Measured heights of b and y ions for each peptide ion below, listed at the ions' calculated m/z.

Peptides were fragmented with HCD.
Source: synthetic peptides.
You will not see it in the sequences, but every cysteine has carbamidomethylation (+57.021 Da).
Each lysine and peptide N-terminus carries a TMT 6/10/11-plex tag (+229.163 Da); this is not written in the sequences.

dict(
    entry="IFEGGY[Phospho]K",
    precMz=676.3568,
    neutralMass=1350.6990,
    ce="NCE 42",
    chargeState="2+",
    mass_to_charge=[343.25,376.28,490.32,619.37,733.35,862.39,976.44,1009.46],
    rel=[100,70,45,33,38,7,6,26],
    ann=["b1","y1","b2","b3","y4","y5","b6","y6"]
)

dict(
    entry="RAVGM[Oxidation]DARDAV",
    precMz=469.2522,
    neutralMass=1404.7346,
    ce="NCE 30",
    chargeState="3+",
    mass_to_charge=[118.09,189.12,193.64,229.16,278.69,307.20,380.72,397.18,425.69,438.23,460.25,473.75,531.29,609.32,646.32,793.35,850.37],
    rel=[12,3,6,4,2,3,6,2,2,100,4,7,90,1,26,3,4],
    ann=["y1","y2","b1++","b2++","b3++","b4++","b5++","y7++","y8++","b6++","y4","b7++","y5","b9++","y6","y7","y8"]
)

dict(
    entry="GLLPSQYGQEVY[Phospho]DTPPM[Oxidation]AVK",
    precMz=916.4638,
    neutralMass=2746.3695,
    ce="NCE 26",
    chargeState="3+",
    mass_to_charge=[376.28,395.74,400.28,444.26,475.34,494.79,513.36,546.38,610.41,673.82,693.42,697.44,790.47,825.50,887.52,988.57,988.57,1045.59,1103.60,1173.65,1302.69,1346.63,1401.76,1644.79,1759.81,1860.86],
    rel=[10,6,2,100,5,10,27,4,1,3,1,4,11,7,37,6,6,3,6,3,5,8,8,2,3,4],
    ann=["y1","y5++","b2","y6++","y2","y7++","b3","y3","b4","y9++","y4","b5","y5","b6","y6","b7","y7","b8","y8","b9","b10","y9","b11","b12","y13","b14"]
)

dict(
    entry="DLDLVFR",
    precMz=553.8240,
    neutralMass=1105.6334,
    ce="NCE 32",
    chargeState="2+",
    mass_to_charge=[175.12,322.19,345.20,421.26,458.28,534.34,573.31,649.37,686.39,762.45,785.46,932.53],
    rel=[61,6,21,3,5,83,100,4,32,13,35,10],
    ann=["y1","y2","b1","y3","b2","y4","b3","y5","b4","y6","b5","b6"]
)